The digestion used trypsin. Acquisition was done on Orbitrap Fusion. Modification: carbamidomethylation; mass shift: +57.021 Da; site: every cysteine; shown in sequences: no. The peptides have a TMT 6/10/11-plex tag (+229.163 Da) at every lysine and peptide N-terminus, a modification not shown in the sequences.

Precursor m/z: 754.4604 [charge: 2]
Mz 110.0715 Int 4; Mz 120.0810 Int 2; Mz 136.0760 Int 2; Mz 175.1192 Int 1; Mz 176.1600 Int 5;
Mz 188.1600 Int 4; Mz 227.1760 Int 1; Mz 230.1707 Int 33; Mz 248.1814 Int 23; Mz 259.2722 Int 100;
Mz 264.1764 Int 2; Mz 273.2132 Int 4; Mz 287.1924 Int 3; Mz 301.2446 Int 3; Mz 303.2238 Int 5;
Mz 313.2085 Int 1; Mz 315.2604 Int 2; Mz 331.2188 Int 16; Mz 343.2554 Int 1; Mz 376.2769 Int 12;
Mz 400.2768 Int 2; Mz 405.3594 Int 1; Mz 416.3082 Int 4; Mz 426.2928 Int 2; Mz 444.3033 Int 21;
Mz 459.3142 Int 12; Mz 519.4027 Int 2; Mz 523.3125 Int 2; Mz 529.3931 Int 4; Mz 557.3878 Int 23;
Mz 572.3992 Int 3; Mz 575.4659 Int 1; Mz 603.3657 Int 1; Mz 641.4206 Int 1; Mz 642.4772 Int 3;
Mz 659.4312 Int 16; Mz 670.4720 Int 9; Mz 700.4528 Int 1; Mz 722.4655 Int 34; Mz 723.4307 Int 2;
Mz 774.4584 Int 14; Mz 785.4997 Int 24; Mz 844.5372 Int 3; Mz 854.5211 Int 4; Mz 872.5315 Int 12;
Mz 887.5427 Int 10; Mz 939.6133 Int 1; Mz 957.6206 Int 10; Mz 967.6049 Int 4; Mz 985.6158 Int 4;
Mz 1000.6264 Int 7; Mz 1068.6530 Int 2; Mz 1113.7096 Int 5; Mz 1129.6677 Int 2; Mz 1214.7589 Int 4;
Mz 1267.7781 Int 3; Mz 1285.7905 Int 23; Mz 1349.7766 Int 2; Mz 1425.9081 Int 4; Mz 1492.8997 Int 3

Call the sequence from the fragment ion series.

Precursor m/z 754.4604, charge 2+, neutral mass 1506.906 Da.

The y-ion series, read from the C-terminus, with a start of 19.018 (water plus a proton):
y1 376.2769: +357.2591 = K(+229.16)
y2 523.3125: +147.0356 = M(+15.99)
y4 723.4307: +200.1182 = a gap (could be L/I + S, or T + V, in either order)
From the last y ion up to MH+: 784.48 = an unresolved gap

b series read N-terminus first; origin at a proton (1.007):
b1 331.2188: +330.2115 = T with the terminal +229.16
b2 444.3033: +113.0845 = L/I
b3 557.3878: +113.0845 = L/I
b4 670.4720: +113.0842 = L/I
b5 785.4997: +115.0277 = D
b6 872.5315: +87.0318 = S
b7 985.6158: +113.0843 = L/I
Subtract the last b ion from the whole peptide (MH+, less water): 504.29 = a gap (could be K(+229.16) + M(+15.99), in either order)

The spectrum is assigned to TLLIDSIM[Oxidation]K, calculated mass 1506.910 Da. The ladders do not distinguish L from I.

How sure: very strong
Marked peaks: prec-CH4SO++ = 722.47 | whole tag = 230.17 | b5+ = 785.50 | b3+ = 557.39 | b2+ = 444.30 | y4-CH4SO+ = 659.43 | b1+ = 331.22 | y5-CH4SO+ = 774.46 | b6+ = 872.53 | y1+ = 376.28 | y2-CH4SO+ = 459.31 | a7+ = 957.62 | y6-CH4SO+ = 887.54 | b4+ = 670.47 | y7-CH4SO+ = 1000.63 | a1+ = 303.22 | y8-CH4SO+ = 1113.71 | a2+ = 416.31 | b7+ = 985.62 | b7-H2O+ = 967.60 | a3+ = 529.39 | b6-H2O+ = 854.52 | y3-CH4SO+ = 572.40 | a6+ = 844.54 | a4+ = 642.48 | b8-CH4SO+ = 1068.65 | b2-H2O+ = 426.29 | y4+ = 723.43 | y2+ = 523.31